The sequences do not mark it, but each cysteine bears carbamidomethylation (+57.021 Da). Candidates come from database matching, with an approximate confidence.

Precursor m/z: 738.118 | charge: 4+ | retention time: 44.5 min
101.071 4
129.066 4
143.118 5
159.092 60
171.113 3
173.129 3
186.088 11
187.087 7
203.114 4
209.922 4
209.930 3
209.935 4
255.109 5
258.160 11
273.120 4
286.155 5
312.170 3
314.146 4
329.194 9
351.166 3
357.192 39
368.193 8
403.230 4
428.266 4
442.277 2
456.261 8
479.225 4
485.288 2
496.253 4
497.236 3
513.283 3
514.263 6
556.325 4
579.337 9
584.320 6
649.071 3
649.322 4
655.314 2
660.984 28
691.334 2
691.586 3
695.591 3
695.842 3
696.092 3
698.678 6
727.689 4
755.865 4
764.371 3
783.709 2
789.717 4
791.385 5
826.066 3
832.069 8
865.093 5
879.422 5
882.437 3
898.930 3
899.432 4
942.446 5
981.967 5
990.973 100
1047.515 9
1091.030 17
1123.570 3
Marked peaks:
mz,ion
329.194,y(3)
442.277,y(4)
579.337,y(5)
1123.570,y(11)
755.865,y(14)²⁺
791.385,y(15)²⁺
898.930,y(17)²⁺
990.973,y(19)²⁺
660.984,y(19)³⁺
1047.515,y(20)²⁺
698.678,y(20)³⁺
1091.030,y(21)²⁺
727.689,y(21)³⁺
832.069,y(25)³⁺
865.093,y(26)³⁺
649.071,y(26)⁴⁺
695.591,y(27)⁴⁺
171.113,b(2)
357.192,b(3)
456.261,b(4)
513.283,b(5)
584.320,b(6)
312.170,y(3)-NH3
879.422,y(8)-NH3
981.967,y(19)-H2O²⁺
143.118,a(2)
428.266,a(4)
485.288,a(5)
556.325,a(6)
129.066,internal GA
186.088,internal GQ
255.109,internal GQS-H2O
258.160,internal WV-CO
273.120,internal GQS
286.155,internal WV
314.146,internal GAGQ
101.071,Imm-Q
159.092,Imm-W
649.322,y(26)⁴⁺ iso1
695.842,y(27)⁴⁺ iso1
696.092,y(27)⁴⁺ iso2
899.432,y(17)²⁺ iso1
ID: GLWVGAGQSLPSSQAYSHGGLMADHLPGR
Confidence: confident, 99%
Calculated monoisotopic mass: 2948.4352 Da; Bonds covered: 15 of 28

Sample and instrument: Sample origin: Homo sapiens. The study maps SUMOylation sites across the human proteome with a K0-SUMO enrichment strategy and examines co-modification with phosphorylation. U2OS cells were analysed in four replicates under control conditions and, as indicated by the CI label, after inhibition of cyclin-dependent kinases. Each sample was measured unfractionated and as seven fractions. Recorded for this sample: strain: U2OS; material: cells; extract: SUMO-modified peptides enriched; method: Q Exactive HF, fractionated; fraction: fraction 6. The proteins underwent trypsin digestion. Fragmentation was done with HCD.